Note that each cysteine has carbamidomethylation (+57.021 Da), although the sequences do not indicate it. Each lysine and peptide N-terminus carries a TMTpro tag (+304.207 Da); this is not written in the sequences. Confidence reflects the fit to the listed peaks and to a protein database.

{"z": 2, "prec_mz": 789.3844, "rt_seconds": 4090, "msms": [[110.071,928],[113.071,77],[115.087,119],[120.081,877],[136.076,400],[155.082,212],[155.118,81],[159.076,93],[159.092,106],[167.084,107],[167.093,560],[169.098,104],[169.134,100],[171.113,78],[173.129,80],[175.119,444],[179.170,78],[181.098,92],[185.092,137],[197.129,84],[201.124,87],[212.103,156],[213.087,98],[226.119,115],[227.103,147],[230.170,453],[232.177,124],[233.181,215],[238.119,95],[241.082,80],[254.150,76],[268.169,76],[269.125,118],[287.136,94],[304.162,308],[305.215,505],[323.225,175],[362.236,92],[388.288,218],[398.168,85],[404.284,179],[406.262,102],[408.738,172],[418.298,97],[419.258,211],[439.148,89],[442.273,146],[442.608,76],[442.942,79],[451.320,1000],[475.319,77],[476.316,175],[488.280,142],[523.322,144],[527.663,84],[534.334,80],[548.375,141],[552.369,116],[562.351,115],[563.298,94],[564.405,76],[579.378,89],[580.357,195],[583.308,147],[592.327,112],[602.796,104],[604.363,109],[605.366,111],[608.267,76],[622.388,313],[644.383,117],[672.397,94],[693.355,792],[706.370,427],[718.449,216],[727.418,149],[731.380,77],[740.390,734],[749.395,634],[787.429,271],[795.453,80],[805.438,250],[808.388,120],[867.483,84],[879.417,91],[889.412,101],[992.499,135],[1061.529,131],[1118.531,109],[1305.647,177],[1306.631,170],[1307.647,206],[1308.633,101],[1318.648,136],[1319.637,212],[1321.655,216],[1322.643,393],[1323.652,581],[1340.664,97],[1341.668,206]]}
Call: NS[+79.9663]LADIFEER [99%]
Mods: phosphorylation on S2; Formula: C59[13C]7H106N15[15N]2O25P; Calculated monoisotopic mass: 1576.7459 Da; Mass error: +5.3 ppm; Share of listed intensity explained: 26%; Backbone bonds with an ion: 7 of 9; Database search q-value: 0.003; Source protein: Microtubule-actin cross-linking factor 1, isoforms 6/7 (MACF1, O94854); Taxon: Homo sapiens; Neutral mass: 1576.754 Da
Identified fragments:
120.081: Imm-F
175.119: y1
287.136: y2-NH3
304.162: y2
305.215: whole tag
419.258: b1
488.280: b2-H3PO4
672.397: b4-H3PO4
693.355: y5
740.390: precursor-H3PO4(2+)
787.429: b5-H3PO4
808.388: y6
879.417: y7
992.499: y8
1061.529: y9-H3PO4
1305.647: b9-H3PO4

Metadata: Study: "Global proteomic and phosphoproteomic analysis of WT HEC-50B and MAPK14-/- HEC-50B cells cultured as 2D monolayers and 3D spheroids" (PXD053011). This sample is of Homo sapiens origin. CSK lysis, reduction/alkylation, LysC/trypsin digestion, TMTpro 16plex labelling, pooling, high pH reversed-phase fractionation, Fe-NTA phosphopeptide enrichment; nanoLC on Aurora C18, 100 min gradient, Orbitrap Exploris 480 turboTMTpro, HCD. Conditions of this sample: strain: HEC-50B; material: cells; time: 12 days culture; extract: phosphopeptides (Fe-NTA enrichment); mixed conditions: wild type and MAPK14 knockout, 2D monolayer and 3D spheroid; fraction: 2. Proteolysis: trypsin. Instrument and fragmentation method: Orbitrap Exploris 480, HCD.